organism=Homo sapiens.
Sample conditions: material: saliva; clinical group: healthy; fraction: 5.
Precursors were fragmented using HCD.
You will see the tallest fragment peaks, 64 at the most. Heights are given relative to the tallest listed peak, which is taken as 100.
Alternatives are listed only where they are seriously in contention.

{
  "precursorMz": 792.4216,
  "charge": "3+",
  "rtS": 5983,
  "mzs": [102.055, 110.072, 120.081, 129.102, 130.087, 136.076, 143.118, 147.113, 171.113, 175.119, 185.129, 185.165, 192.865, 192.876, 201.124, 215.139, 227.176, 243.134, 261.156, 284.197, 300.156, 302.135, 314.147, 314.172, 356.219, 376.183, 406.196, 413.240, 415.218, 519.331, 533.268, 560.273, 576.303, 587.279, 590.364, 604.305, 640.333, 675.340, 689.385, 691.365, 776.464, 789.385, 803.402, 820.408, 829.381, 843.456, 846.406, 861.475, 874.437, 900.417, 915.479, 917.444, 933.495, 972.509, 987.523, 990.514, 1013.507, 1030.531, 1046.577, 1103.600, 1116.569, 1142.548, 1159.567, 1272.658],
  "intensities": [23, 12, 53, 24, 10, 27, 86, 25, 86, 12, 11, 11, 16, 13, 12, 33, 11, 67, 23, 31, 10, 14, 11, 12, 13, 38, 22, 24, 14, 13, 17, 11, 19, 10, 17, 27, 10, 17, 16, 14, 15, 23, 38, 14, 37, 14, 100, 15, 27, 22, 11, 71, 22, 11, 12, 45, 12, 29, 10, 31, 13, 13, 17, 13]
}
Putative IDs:
1) AVLEYLTAEILELAGNAAR[Deamidated]DNK 99%
PTMs: citrullination on R19
Formula: C104H171N27O36
Monoisotopic mass: 2374.2380 Da
Precursor mass error: +2.1 ppm
Matched intensity: 76%
Measured neutral mass: 2374.243 Da
Order not shown by the fragments: A1-V2, T7-A8
Peak labels:
m/z 147.113: y1+
m/z 261.156: y2+
m/z 376.183: y3+
m/z 533.268: y4+
m/z 604.305: y5+
m/z 675.340: y6+
m/z 789.385: y7+
m/z 846.406: y8+
m/z 917.444: y9+
m/z 1030.531: y10+
m/z 1159.567: y11+
m/z 1272.658: y12+
m/z 171.113: b2+
m/z 284.197: b3+
m/z 413.240: b4+
m/z 576.303: b5+
m/z 689.385: b6+
m/z 861.475: b8+
m/z 990.514: b9+
m/z 1103.600: b10+
m/z 129.102: y1-H2O+
m/z 130.087: y1-NH3+
m/z 587.279: y5-NH3+
m/z 829.381: y8-NH3+
m/z 900.417: y9-NH3+
m/z 1013.507: y10-NH3+
m/z 1142.548: y11-NH3+
m/z 843.456: b8-H2O+
m/z 972.509: b9-H2O+
m/z 143.118: a2+
m/z 185.129: int(LA)
m/z 215.139: int(LT)
m/z 227.176: int(IL)
m/z 243.134: int(LE)
m/z 302.135: int(TAE)
m/z 314.147: int(AGNA)
m/z 314.172: int(AEI)
m/z 356.219: int(EIL)
m/z 406.196: int(LEY)
m/z 415.218: int(LTAE)
m/z 102.055: imm. E
m/z 136.076: imm. Y